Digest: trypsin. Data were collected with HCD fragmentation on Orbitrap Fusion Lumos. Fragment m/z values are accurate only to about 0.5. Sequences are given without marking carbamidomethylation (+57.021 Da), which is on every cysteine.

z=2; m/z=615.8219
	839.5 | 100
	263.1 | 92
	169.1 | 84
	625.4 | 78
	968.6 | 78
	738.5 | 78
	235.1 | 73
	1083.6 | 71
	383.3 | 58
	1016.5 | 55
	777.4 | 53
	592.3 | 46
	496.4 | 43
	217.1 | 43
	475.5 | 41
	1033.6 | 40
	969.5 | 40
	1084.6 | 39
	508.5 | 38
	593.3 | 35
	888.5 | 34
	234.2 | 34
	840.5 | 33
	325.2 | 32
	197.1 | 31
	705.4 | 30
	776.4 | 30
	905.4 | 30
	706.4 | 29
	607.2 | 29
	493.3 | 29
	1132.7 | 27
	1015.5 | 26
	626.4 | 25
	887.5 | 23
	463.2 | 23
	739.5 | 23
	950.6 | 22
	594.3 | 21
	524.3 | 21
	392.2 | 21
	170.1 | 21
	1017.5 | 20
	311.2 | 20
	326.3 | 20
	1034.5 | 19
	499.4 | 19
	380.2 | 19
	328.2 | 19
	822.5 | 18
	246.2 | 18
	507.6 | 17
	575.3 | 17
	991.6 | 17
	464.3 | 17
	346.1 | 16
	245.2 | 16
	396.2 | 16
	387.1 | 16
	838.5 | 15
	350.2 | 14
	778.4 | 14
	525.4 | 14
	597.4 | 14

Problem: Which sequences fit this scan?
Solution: FDETIELHVK
Confidence: confident

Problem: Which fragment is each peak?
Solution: 235.1 is a(2) | 245.2 is b(2)-H2O | 246.2 is y(2) | 263.1 is b(2) | 383.3 is y(3) | 392.2 is b(3) | 493.3 is b(4) | 496.4 is y(4) | 625.4 is y(5) | 626.4 is y(5) 13C | 738.5 is y(6) | 739.5 is y(6) 13C | 822.5 is y(7)-NH3 | 839.5 is y(7) | 840.5 is y(7) 13C | 950.6 is y(8)-H2O | 968.6 is y(8) | 969.5 is y(8) 13C | 1083.6 is y(9)

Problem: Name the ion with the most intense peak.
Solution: Ion: y(7). m/z: 839.5. Corresponds to the last 7 residues (TIELHVK), charge 1+.

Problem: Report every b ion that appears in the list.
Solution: b2, b3 and b4.